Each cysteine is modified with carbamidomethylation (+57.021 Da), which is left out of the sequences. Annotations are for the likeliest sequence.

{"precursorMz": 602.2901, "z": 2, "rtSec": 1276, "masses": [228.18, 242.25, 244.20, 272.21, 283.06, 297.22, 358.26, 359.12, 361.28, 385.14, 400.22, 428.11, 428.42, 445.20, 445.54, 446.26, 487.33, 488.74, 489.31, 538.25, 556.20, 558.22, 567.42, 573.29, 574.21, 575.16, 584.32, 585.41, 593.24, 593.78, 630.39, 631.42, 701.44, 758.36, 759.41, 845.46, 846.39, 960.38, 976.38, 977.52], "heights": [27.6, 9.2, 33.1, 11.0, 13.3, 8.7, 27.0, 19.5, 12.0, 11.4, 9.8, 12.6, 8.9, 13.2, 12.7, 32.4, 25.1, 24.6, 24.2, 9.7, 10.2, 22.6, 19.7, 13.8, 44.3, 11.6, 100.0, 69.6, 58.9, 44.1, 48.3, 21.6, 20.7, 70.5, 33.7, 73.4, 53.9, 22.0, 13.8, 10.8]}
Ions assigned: 244.20 y2 +PK | 358.26 y3 +N | 445.20 y4 +S | 573.29 y5 +Q | 630.39 y6 +G | 701.44 y7 +A | 758.36 y8 +G | 845.46 y9 +S | 976.38 y10 +M | 488.74 y10²⁺ | 538.25 y11²⁺ +V | 228.18 b3 +AGV | 446.26 b5 +MS | 574.21 b7 +GA | 960.38 b11 | 593.24 precursor-H2O²⁺ | 575.16 b7 13C | 977.52 y10 13C
Leading candidate: AGVMSGAGQSNPK 99%
Elemental formula: C48H82N16O18S | Calculated mass: 1202.5714 Da | Share of listed intensity explained: 50% | Bond coverage: 10 of 12 | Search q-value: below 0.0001 | Protein match: Uncharacterized protein (AB1Y20_019941, A0AB34JVW6) | Taxon: Prymnesium parvum | Order taken from the database: A1-G2, P12-K13

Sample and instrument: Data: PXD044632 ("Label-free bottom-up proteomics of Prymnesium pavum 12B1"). In terms of species, the sample is from Prymnesium parvum. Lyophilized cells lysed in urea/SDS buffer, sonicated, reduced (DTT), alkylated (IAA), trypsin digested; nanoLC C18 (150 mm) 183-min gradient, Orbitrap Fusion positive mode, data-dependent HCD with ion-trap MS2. Conditions of this sample: strain: 12B1; material: lyophilized cell pellet; extract: tryptic peptides (urea/SDS lysate). Cleavage enzyme: trypsin. Instrument: Orbitrap Fusion; fragmentation: CID. Fragment m/z values are accurate only to about 0.5.